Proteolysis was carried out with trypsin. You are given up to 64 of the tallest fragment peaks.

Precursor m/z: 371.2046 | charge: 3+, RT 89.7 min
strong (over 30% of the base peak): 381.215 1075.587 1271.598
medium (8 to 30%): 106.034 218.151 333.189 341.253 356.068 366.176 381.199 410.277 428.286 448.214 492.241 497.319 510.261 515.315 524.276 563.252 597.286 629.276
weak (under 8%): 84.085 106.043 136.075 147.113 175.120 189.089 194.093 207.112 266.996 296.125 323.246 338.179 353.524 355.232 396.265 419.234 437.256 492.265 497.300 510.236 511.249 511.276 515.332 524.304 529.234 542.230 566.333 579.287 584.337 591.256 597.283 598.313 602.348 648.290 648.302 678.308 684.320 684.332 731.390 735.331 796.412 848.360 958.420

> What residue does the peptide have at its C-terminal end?
Lysine (K).

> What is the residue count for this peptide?
Residues: 10.

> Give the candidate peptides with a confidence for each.
KLVSSSEYAK
Assignment confidence: confident, 99%

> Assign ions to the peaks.
y1 147.11 | y2 218.15 | y3 381.22 | y4 510.26 | y5 597.29 | y6 684.32 | y9²⁺ 492.27 | b3 341.25 | b4 428.29 | b5 515.32 | b6 602.35 | b7 731.39 | y4-H2O 492.24 | y5-H2O 579.29 | b3-H2O 323.25 | b4-H2O 410.28 | b5-H2O 497.30 | b6-H2O 584.34 | immonium Y 136.08

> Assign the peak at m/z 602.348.
m/z 602.348 = b6; the first 6 residues (KLVSSS), charge 1+.